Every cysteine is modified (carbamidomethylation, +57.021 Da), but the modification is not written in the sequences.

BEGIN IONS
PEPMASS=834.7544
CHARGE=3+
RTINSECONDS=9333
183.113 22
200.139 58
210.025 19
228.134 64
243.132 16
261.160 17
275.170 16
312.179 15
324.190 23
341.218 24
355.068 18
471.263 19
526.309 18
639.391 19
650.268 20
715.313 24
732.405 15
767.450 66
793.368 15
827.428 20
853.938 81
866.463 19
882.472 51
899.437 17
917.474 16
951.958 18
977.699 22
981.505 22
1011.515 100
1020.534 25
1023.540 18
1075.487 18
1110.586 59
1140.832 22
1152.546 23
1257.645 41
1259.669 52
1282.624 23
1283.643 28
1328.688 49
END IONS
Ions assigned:
| m/z | ion |
|---|---|
| 312.179 | y2 +HR |
| 526.309 | y4 +TI |
| 639.391 | y5 +L |
| 767.450 | y7 +GA |
| 882.472 | y8 +D |
| 1011.515 | y9 +E |
| 1110.586 | y10 +V |
| 1257.645 | y11 +F |
| 1328.688 | y12 +A |
| 228.134 | b2 +QV |
| 341.218 | b3 +L |
| 1075.487 | b9 |
| 324.190 | b3-NH3 |
| 471.263 | b4-NH3 |
| 827.428 | b7-H2O |
| 200.139 | a2 |
| 243.132 | internal LE |
| 261.160 | internal LF |
Sequence: QVLFLEDDDVAFVEDGALTIHR (0.99)
Molecular formula: C112H172N28O37
Mass error: -1.0 ppm
Share of listed intensity explained: 56%
Taxon: Caenorhabditis elegans
Order taken from the database: Q1-V2, F4-D9, G16-A17, T19-I20, H21-R22

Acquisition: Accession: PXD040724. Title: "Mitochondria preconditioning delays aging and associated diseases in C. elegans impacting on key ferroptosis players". Organism of origin: Caenorhabditis elegans. Conditions of this sample: material: whole worms; extract: tryptic digest of worm lysate. Digestion enzyme: trypsin. These spectra were measured on Q Exactive.